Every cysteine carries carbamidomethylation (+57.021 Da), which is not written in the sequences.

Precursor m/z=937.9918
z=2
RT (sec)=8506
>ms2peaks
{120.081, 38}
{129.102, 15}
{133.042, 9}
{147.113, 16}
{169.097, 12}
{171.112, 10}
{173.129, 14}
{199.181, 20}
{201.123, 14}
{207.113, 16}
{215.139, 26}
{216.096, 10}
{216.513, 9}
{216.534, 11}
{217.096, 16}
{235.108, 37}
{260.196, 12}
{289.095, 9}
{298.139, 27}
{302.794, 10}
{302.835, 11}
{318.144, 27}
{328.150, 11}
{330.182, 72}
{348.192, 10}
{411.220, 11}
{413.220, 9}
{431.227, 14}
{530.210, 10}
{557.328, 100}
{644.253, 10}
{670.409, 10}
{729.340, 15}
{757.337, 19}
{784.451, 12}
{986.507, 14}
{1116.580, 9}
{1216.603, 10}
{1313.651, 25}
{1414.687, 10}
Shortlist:
* FSIITPTESDNLPAELK: 99%
Mods: none
Elemental formula: C84H135N19O29
Calculated mass: 1873.9673 Da
Error: +0.9 ppm
Intensity explained: 74%
Organism: Proteus mirabilis
Precursor neutral mass: 1873.969 Da
Stretches of unproven order: F1-S2, T7-E8, S9-D10, P13-E15
Fragment assignments:
147.113  y1
260.196  y2
557.328  y5
670.409  y6
784.451  y7
986.507  y9
1216.603  y11
1313.651  y12
1414.687  y13
235.108  b2
348.192  b3
129.102  y1-H2O
217.096  b2-H2O
330.182  b3-H2O
207.113  a2
169.097  internal PA
173.129  internal SI-CO
201.123  internal SI
215.139  internal IT
298.139  internal PAE
328.150  internal PTE
411.220  internal LPAE
530.210  internal PTESD
644.253  internal PTESDN
120.081  imm. F

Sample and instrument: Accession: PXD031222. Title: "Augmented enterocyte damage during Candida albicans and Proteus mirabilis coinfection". Species in the dataset: Candida albicans and Proteus mirabilis HI4320. The sample was digested using trypsin. These spectra were measured on Q Exactive HF.